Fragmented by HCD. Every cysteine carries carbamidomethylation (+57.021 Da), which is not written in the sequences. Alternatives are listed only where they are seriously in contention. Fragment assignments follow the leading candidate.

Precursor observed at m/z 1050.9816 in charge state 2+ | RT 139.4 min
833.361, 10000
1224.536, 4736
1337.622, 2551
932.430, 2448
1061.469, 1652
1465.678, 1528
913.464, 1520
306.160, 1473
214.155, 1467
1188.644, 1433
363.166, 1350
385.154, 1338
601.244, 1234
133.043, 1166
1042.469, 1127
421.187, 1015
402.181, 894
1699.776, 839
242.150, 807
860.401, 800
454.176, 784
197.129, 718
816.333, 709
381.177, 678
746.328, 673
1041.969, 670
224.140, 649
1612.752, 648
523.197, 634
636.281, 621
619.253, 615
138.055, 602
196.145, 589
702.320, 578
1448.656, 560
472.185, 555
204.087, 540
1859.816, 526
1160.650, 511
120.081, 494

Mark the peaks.
120.081 imm. F, 133.043 imm. C(cam), 197.129 VP internal, 214.155 a2, 224.140 b2-H2O, 242.150 b2, 306.160 y2, 363.166 SFQ internal, 385.154 b3-NH3, 402.181 b3, 421.187 y3, 472.185 b4-NH3, 523.197 CSFQ internal, 619.253 b5-NH3, 636.281 b5, 746.328 b6-H2O, 816.333 y6-NH3, 833.361 y6, 860.401 b7-NH3, 932.430 y7, 1041.969 precursor-H2O++, 1042.469 precursor-NH3++, 1061.469 y8, 1224.536 y9, 1337.622 y10, 1448.656 y11-NH3, 1465.678 y11, 1612.752 y12, 1699.776 y13, 1859.816 y14

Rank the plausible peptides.
QLCSFQIYEVPWEDRM
Match probability: 99%